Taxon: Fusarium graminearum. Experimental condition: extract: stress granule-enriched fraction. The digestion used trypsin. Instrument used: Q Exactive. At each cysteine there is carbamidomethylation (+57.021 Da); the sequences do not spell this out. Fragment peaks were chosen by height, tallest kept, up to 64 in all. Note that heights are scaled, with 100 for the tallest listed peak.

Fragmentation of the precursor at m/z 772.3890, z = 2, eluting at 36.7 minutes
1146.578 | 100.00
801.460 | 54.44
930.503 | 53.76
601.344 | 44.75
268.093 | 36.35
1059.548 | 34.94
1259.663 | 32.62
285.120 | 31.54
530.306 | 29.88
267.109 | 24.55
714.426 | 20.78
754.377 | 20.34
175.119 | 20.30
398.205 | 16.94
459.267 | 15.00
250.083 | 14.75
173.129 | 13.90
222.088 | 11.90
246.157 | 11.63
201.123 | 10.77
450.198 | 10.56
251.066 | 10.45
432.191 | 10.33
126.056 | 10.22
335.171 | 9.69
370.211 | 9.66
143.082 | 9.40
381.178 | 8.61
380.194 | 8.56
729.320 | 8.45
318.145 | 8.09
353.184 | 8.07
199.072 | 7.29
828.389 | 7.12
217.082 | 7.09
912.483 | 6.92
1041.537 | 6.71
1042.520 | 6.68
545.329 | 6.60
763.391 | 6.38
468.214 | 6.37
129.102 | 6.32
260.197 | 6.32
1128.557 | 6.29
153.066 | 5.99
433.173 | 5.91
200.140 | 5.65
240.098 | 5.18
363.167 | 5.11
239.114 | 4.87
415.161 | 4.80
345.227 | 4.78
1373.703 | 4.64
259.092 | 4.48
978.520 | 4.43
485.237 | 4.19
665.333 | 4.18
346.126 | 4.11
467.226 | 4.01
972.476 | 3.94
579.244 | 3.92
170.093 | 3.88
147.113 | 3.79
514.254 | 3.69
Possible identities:
* (ac)-QNLSEESLAANVAR - 65%
* something else - 35%
Precursor neutral mass: 1542.763 Da
Peaks accounted for: y1 175.119 | y2 246.157 | y3 345.227 | y4 459.267 | y5 530.306 | y6 601.344 | y7 714.426 | y8 801.460 | y9 930.503 | y10 1059.548 | y11 1146.578 | y12 1259.663 | y13 1373.703 | b2 285.120 | b3 398.205 | b4 485.237 | y10-H2O 1041.537 | y10-NH3 1042.520 | y11-H2O 1128.557 | b2-H2O 267.109 | b2-NH3 268.093 | b3-H2O 380.194 | b3-NH3 381.178 | b4-H2O 467.226 | b4-NH3 468.214 | a1 143.082 | a3 370.211 | p-H2O²⁺ 763.391 | int LS-CO 173.129 | int SE-H2O 199.072 | int LS 201.123 | int SE 217.082 | int EE 259.092 | int SEE 346.126